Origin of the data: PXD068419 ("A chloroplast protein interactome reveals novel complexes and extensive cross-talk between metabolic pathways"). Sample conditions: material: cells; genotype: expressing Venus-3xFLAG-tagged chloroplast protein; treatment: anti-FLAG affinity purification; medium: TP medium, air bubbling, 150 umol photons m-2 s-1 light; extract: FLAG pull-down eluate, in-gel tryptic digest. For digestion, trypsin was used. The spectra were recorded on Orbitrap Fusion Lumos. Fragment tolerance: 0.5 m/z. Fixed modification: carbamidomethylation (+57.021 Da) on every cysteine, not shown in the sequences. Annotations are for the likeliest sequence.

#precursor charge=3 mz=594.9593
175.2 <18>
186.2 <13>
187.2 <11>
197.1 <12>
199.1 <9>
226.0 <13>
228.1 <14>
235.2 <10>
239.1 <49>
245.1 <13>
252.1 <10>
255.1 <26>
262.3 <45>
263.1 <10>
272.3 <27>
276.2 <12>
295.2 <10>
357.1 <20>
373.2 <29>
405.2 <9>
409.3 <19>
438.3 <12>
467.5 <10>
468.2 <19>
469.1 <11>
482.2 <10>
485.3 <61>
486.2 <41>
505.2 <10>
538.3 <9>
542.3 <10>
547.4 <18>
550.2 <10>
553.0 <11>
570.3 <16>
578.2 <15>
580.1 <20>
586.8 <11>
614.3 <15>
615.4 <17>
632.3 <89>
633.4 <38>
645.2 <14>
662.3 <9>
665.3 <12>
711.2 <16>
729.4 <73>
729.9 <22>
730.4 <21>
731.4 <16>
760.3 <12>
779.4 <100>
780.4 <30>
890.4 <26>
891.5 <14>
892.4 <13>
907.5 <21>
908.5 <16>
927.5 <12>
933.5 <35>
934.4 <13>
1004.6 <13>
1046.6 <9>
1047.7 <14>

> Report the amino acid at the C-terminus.
Arginine, i.e. R.

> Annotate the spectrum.
- y1, 175.2
- y3^2, 186.2
- b2, 245.1
- y2-NH3, 255.1
- y2, 272.3
- b3, 373.2
- b4-H2O or y4-NH3, 468.2
- y4, 485.3
- b5, 614.3
- y5, 632.3
- y5 isotope, 633.4
- b6, 729.4
- y6, 779.4
- y6 isotope, 780.4
- y7-NH3, 890.4
- y7-NH3 isotope, 891.5
- y7, 907.5
- y7 isotope, 908.5

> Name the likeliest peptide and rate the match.
M(+15.99)PQLQDFQFFNVPR
P(correct): 99%